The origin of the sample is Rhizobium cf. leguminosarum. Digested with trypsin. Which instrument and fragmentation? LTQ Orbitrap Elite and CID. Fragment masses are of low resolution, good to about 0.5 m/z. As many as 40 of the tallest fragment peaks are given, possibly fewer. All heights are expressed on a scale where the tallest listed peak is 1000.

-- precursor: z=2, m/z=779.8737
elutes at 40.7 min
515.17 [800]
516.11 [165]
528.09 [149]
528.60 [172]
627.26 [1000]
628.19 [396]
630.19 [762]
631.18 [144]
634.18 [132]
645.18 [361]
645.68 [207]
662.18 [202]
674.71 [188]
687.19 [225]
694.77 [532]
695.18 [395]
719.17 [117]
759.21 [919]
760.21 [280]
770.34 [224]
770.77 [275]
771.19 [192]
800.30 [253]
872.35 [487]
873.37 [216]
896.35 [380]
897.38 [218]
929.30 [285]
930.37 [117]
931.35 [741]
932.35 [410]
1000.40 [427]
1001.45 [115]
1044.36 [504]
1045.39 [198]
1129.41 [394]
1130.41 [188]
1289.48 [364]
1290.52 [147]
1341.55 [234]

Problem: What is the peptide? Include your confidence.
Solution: VAVC(cam)EQIEDPAEAK, 0.99

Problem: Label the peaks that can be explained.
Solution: {"515.17": "y5", "630.19": "y6", "759.21": "y7", "872.35": "y8", "1000.40": "y9", "1129.41": "y10", "1289.48": "y11", "645.18": "y11^2+", "694.77": "y12^2+", "687.19": "b6", "800.30": "b7", "929.30": "b8", "1044.36": "b9", "1341.55": "b12", "770.77": "precursor-H2O^2+", "516.11": "y5 M+1", "631.18": "y6 M+1", "760.21": "y7 M+1", "873.37": "y8 M+1", "930.37": "b8 M+1", "1001.45": "y9 M+1", "1045.39": "b9 M+1", "1130.41": "y10 M+1", "1290.52": "y11 M+1"}

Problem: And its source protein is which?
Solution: DNA mismatch repair protein MutS (mutS, A0ABD7PLX2, Rhizobium leguminosarum), residues 106 to 119 (other genes whose proteins hold it: 1).

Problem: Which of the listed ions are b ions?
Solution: b6, b7, b8, b9 and b12.

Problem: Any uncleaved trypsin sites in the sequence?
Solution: No.